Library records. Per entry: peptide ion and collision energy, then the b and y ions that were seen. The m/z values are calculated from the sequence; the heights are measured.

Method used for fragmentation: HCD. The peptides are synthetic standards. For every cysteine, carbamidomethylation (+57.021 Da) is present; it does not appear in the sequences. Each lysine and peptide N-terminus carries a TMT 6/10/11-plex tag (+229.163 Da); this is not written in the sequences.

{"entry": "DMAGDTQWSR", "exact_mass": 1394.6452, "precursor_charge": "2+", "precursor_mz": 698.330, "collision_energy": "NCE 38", "msms": [[175.119,540,"y(1)"],[262.151,110,"y(2)"],[345.197,620,"b(1)"],[396.685,20,"y(6)²⁺"],[448.230,200,"y(3)"],[476.238,250,"b(2)"],[547.275,200,"b(3)"],[576.289,60,"y(4)"],[604.296,120,"b(4)"],[677.337,1000,"y(5)"],[719.323,850,"b(5)"],[792.363,40,"y(6)"],[820.371,150,"b(6)"],[849.385,90,"y(7)"],[920.422,190,"y(8)"],[948.429,270,"b(7)"],[1051.463,290,"y(9)"],[1134.509,30,"b(8)"],[1221.541,60,"b(9)"]]}

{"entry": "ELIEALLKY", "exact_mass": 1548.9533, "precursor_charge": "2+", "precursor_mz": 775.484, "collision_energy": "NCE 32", "msms": [[359.213,440,"b(1)"],[472.297,480,"b(2)"],[539.339,320,"y(2)"],[585.381,410,"b(3)"],[652.423,290,"y(3)"],[684.947,1000,"b(8)²⁺"],[714.424,420,"b(4)"],[765.507,210,"y(4)"],[785.461,380,"b(5)"],[836.544,320,"y(5)"],[898.545,340,"b(6)"],[965.587,340,"y(6)"],[1011.629,220,"b(7)"],[1078.671,220,"y(7)"],[1191.755,210,"y(8)"]]}

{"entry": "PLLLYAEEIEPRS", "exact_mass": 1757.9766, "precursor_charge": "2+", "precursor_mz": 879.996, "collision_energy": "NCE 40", "msms": [[262.151,10,"y(2)"],[327.223,30,"b(1)"],[359.204,1000,"y(3)"],[440.307,540,"b(2)"],[488.246,30,"y(4)"],[553.391,470,"b(3)"],[601.330,130,"y(5)"],[666.475,360,"b(4)"],[730.373,90,"y(6)"],[827.474,10,"b(12)²⁺"],[829.539,180,"b(5)"],[859.416,20,"y(7)"],[900.576,110,"b(6)"],[930.453,50,"y(8)"],[1029.618,90,"b(7)"],[1093.516,100,"y(9)"],[1158.661,100,"b(8)"],[1206.600,70,"y(10)"],[1271.745,20,"b(9)"],[1319.684,50,"y(11)"],[1400.787,20,"b(10)"],[1432.768,20,"y(12)"]]}

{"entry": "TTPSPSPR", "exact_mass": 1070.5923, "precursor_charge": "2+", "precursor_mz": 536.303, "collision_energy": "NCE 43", "msms": [[175.119,351,"y(1)"],[272.172,378,"y(2)"],[331.218,500,"b(1)"],[432.266,838,"b(2)"],[456.257,297,"y(4)"],[543.289,81,"y(5)"],[616.350,1000,"b(4)"],[640.341,635,"y(6)"],[741.389,216,"y(7)"],[800.435,378,"b(6)"]]}

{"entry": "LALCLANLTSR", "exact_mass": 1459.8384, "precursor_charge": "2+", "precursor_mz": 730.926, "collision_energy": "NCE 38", "msms": [[175.119,550,"y(1)"],[262.151,130,"y(2)"],[343.254,1000,"b(1)"],[363.199,110,"y(3)"],[414.291,800,"b(2)"],[476.283,80,"y(4)"],[527.375,390,"b(3)"],[590.326,90,"y(5)"],[661.363,160,"y(6)"],[687.406,460,"b(4)"],[774.447,150,"y(7)"],[800.490,250,"b(5)"],[871.527,250,"b(6)"],[934.477,270,"y(8)"],[985.570,260,"b(7)"],[1047.562,230,"y(9)"],[1098.654,60,"b(8)"],[1118.599,480,"y(10)"],[1199.702,30,"b(9)"],[1286.734,50,"b(10)"]]}

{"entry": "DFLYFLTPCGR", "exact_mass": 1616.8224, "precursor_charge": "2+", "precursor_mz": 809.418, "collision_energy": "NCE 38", "msms": [[175.119,270,"y(1)"],[232.140,130,"y(2)"],[345.197,1000,"b(1)"],[392.171,30,"y(3)"],[489.224,430,"y(4)"],[492.266,670,"b(2)"],[590.271,170,"y(5)"],[605.350,620,"b(3)"],[703.356,160,"y(6)"],[768.413,560,"b(4)"],[850.424,230,"y(7)"],[915.481,380,"b(5)"],[1013.487,270,"y(8)"],[1028.565,160,"b(6)"],[1126.571,120,"y(9)"],[1129.613,100,"b(7)"],[1273.640,220,"y(10)"]]}

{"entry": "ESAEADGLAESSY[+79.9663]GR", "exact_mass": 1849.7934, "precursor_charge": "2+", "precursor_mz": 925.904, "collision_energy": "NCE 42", "msms": [[175.119,600,"y(1)"],[232.140,210,"y(2)"],[359.213,1000,"b(1)"],[446.245,650,"b(2)"],[475.170,90,"y(3)"],[517.282,490,"b(3)"],[562.202,150,"y(4)"],[646.325,750,"b(4)"],[649.234,680,"y(5)"],[717.362,230,"b(5)"],[778.277,60,"y(6)"],[832.389,840,"b(6)"],[849.314,180,"y(7)"],[889.410,910,"b(7)"],[962.398,80,"y(8)"],[1002.494,310,"b(8)"],[1019.419,870,"y(9)"],[1073.531,150,"b(9)"],[1134.446,70,"y(10)"],[1202.574,100,"b(10)"],[1205.483,120,"y(11)"],[1289.606,30,"b(11)"],[1492.595,50,"y(14)"]]}